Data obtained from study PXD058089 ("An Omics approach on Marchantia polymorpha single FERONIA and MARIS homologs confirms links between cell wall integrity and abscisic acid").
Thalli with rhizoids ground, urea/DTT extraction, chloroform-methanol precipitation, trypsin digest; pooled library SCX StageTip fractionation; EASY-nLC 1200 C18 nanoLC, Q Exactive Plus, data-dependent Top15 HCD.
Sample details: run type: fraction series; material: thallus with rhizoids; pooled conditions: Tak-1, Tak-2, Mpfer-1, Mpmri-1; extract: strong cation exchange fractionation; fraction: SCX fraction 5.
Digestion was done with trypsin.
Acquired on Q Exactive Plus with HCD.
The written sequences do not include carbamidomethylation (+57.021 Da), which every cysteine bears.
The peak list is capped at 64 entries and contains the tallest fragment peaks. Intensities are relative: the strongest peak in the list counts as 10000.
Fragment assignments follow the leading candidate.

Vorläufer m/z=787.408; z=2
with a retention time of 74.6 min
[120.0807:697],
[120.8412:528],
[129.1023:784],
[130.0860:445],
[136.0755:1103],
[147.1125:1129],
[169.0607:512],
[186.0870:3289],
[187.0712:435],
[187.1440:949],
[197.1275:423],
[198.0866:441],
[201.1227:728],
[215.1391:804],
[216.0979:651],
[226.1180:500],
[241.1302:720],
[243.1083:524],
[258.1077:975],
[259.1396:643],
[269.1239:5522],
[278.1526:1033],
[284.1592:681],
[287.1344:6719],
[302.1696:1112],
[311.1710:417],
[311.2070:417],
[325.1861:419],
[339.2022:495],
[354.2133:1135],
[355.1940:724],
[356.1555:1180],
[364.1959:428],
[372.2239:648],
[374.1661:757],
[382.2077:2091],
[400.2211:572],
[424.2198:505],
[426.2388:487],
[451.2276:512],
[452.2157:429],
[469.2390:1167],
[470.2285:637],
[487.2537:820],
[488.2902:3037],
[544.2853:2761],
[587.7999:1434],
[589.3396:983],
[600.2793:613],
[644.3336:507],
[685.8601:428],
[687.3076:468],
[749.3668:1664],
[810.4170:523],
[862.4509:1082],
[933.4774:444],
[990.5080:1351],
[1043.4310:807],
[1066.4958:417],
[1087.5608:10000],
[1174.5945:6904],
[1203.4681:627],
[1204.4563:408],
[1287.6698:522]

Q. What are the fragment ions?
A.
147.1125 y1
278.1526 y2
488.2902 y4
589.3396 y5
749.3668 y6
862.4509 y7
990.5080 y9
1087.5608 y10
544.2853 y10++
1174.5945 y11
587.7999 y11++
1287.6698 y12
186.0870 b2
287.1344 b3
400.2211 b4
487.2537 b5
129.1023 y1-H2O
130.0860 y1-NH3
685.8601 y13-H2O++
169.0607 b2-NH3
269.1239 b3-H2O
382.2077 b4-H2O
469.2390 b5-H2O
470.2285 b5-NH3
259.1396 a3
372.2239 a4
187.1440 internal TI-CO
197.1275 internal TI-H2O
198.0866 internal NT-H2O
201.1227 internal IS
215.1391 internal TI
216.0979 internal NT
226.1180 internal PGA
284.1592 internal TIS-H2O
302.1696 internal TIS
339.2022 internal PGAI
355.1940 internal ISPG
600.2793 internal PGAICT

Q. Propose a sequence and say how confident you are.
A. ANTISPGAICTPIMK
Confidence: 99%
Could also be: none close

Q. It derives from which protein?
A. Uncharacterized protein (AXG93_592s1000, A0A176VCY6), residues 189 to 203 (not unique: other genes encoding it, 1).

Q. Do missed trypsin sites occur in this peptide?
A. The peptide contains none.

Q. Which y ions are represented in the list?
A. y1, y2, y4, y5, y6, y7, y9, y10, y11 and y12.